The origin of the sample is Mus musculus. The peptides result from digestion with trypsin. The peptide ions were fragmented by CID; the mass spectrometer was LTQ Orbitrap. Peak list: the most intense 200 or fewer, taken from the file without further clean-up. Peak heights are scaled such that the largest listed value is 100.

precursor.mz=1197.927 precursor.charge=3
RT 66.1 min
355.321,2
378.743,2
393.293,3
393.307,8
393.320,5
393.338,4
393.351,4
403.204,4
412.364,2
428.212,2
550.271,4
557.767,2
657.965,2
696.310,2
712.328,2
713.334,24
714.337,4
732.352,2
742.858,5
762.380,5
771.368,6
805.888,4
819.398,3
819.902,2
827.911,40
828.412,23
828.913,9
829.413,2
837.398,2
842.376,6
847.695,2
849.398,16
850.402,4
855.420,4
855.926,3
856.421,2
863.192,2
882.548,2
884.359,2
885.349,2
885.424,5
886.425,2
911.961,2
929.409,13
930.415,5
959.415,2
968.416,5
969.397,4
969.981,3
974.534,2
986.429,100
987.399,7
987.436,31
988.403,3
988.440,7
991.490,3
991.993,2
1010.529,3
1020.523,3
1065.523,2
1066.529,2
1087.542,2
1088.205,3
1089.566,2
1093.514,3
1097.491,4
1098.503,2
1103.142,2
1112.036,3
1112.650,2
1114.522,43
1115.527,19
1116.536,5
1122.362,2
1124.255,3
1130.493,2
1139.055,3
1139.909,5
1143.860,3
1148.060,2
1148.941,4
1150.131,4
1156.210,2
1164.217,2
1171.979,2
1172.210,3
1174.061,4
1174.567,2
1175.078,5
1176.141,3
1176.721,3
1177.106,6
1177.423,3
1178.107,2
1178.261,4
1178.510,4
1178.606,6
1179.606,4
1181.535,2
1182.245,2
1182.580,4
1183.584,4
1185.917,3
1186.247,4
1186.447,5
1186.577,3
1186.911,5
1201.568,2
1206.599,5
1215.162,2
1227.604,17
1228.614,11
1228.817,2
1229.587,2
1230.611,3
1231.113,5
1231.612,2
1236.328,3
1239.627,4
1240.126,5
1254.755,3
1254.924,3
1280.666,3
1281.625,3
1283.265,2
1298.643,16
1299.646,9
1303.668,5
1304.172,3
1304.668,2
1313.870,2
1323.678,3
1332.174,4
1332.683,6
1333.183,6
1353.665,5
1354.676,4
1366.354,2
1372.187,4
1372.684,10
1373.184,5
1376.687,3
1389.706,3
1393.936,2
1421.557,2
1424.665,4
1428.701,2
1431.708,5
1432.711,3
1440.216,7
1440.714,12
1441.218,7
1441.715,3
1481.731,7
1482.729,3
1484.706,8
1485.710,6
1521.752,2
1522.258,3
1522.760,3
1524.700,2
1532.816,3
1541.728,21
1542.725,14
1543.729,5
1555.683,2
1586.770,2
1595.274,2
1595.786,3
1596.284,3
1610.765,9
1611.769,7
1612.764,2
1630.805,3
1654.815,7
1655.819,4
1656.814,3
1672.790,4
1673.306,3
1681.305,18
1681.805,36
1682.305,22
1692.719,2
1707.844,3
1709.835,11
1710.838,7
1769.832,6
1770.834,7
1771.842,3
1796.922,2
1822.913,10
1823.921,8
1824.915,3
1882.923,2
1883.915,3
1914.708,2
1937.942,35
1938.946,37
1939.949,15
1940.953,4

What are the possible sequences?
WFSQGSRPFIFQEVIDLGGEAIKGSEYFGNGR
Posterior probability: 0.99

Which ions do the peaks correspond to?
403.204 [y(4)], 550.271 [y(5)], 713.334 [y(6)], 842.376 [y(7)], 929.409 [y(8)], 986.429 [y(9)], 1114.522 [y(10)], 557.767 [y(10)(2+)], 1227.604 [y(11)], 1298.643 [y(12)], 1484.706 [y(14)], 742.858 [y(14)(2+)], 1541.728 [y(15)], 771.368 [y(15)(2+)], 1654.815 [y(16)], 827.911 [y(16)(2+)], 1769.832 [y(17)], 885.424 [y(17)(2+)], 1882.923 [y(18)], 991.490 [y(19)(2+)], 1372.187 [y(25)(2+)], 849.398 [b(7)], 1093.514 [b(9)], 1206.599 [b(10)], 1353.665 [b(11)], 1481.731 [b(12)], 1610.765 [b(13)], 805.888 [b(13)(2+)], 1709.835 [b(14)], 855.420 [b(14)(2+)], 1822.913 [b(15)], 911.961 [b(15)(2+)], 1937.942 [b(16)], 1239.627 [b(22)(2+)], 1303.668 [b(23)(2+)], 1332.174 [b(24)(2+)], 1440.216 [b(26)(2+)], 1521.752 [b(27)(2+)], 1595.274 [b(28)(2+)], 696.310 [y(6)-NH3], 968.416 [y(9)-H2O], 969.397 [y(9)-NH3], 1097.491 [y(10)-NH3], 1281.625 [y(12)-NH3], 1524.700 [y(15)-NH3], 819.398 [y(16)-NH3(2+)], 1139.055 [b(20)-NH3(2+)], 1174.061 [b(21)-H2O(2+)], 1230.611 [b(22)-H2O(2+)], 1231.113 [b(22)-NH3(2+)], 1431.708 [b(26)-NH3(2+)], 1586.770 [b(28)-NH3(2+)], 1065.523 [a(9)], 1178.606 [a(10)], 762.380 [internal-PFIFQE], 714.337 [y(6) iso1], 819.902 [y(16)-NH3(2+) iso1], 828.412 [y(16)(2+) iso1], 828.913 [y(16)(2+) iso2], 829.413 [y(16)(2+) iso3], 850.402 [b(7) iso1], 855.926 [b(14)(2+) iso1], 856.421 [b(14)(2+) iso2], 930.415 [y(8) iso1], 987.436 [y(9) iso1], 988.440 [y(9) iso2], 991.993 [y(19)(2+) iso1], 1066.529 [a(9) iso1], 1098.503 [y(10)-NH3 iso1], 1115.527 [y(10) iso1], 1116.536 [y(10) iso2], 1174.567 [b(21)-H2O(2+) iso1], 1175.078 [b(21)-H2O(2+) iso2], 1179.606 [a(10) iso1], 1228.614 [y(11) iso1], 1231.612 [b(22)-NH3(2+) iso1], 1240.126 [b(22)(2+) iso1], 1299.646 [y(12) iso1], 1304.172 [b(23)(2+) iso1], 1304.668 [b(23)(2+) iso2], 1332.683 [b(24)(2+) iso1], 1333.183 [b(24)(2+) iso2], 1354.676 [b(11) iso1], 1372.684 [y(25)(2+) iso1], 1373.184 [y(25)(2+) iso2], 1440.714 [b(26)(2+) iso1], 1441.218 [b(26)(2+) iso2], 1441.715 [b(26)(2+) iso3], 1482.729 [b(12) iso1], 1485.710 [y(14) iso1], 1522.258 [b(27)(2+) iso1], 1522.760 [b(27)(2+) iso2], 1542.725 [y(15) iso1], 1543.729 [y(15) iso2], 1595.786 [b(28)(2+) iso1], 1596.284 [b(28)(2+) iso2], 1611.769 [b(13) iso1], 1612.764 [b(13) iso2], 1655.819 [y(16) iso1], 1656.814 [y(16) iso2], 1710.838 [b(14) iso1], 1770.834 [y(17) iso1], 1771.842 [y(17) iso2], 1823.921 [b(15) iso1], 1824.915 [b(15) iso2], 1883.915 [y(18) iso1], 1938.946 [b(16) iso1], 1939.949 [b(16) iso2], 1940.953 [b(16) iso3]

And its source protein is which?
Pancreatic alpha-amylase 2a5 (Amy2a5, P00688), residues 233 to 264; it is shared, with other genes numbering 1.

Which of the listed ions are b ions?
b7, b9, b10, b11, b12, b13, b14, b15, b16, b22, b23, b24, b26, b27 and b28.